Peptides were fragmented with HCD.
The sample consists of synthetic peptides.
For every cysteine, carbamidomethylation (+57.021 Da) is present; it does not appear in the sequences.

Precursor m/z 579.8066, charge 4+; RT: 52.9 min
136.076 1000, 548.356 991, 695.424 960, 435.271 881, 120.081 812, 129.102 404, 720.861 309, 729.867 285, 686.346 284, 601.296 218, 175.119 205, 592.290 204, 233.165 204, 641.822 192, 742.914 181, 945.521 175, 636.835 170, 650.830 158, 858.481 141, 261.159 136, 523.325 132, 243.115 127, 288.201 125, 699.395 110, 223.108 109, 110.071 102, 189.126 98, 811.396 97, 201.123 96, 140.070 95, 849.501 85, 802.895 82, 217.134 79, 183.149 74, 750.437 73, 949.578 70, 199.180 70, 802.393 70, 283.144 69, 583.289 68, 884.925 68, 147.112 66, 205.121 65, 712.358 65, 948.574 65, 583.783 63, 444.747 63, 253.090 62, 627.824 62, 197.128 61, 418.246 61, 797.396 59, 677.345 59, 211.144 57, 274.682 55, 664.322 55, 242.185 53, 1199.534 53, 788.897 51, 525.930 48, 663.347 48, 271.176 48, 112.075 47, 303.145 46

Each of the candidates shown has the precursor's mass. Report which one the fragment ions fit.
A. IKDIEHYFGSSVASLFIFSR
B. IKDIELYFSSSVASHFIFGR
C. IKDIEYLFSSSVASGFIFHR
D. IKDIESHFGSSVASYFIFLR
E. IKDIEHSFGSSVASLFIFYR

D (IKDIESHFGSSVASYFIFLR).

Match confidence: secure, 98%
Identified fragments: [(175.119, "y1"), (288.201, "y2"), (435.271, "y3"), (548.356, "y4"), (274.682, "y4 2+"), (695.424, "y5"), (858.481, "y6"), (945.521, "y7"), (242.185, "b2"), (601.296, "b11 2+"), (650.830, "b12 2+"), (686.346, "b13 2+"), (729.867, "b14 2+"), (811.396, "b15 2+"), (884.925, "b16 2+"), (271.176, "y2-NH3"), (418.246, "y3-NH3"), (636.835, "y11-NH3 2+"), (592.290, "b11-H2O 2+"), (641.822, "b12-H2O 2+"), (677.345, "b13-H2O 2+"), (720.861, "b14-H2O 2+"), (802.393, "b15-H2O 2+"), (233.165, "FI-CO internal"), (261.159, "FI internal"), (110.071, "imm H"), (120.081, "imm F"), (136.076, "imm Y"), (802.895, "b15-H2O 2+ isotope")]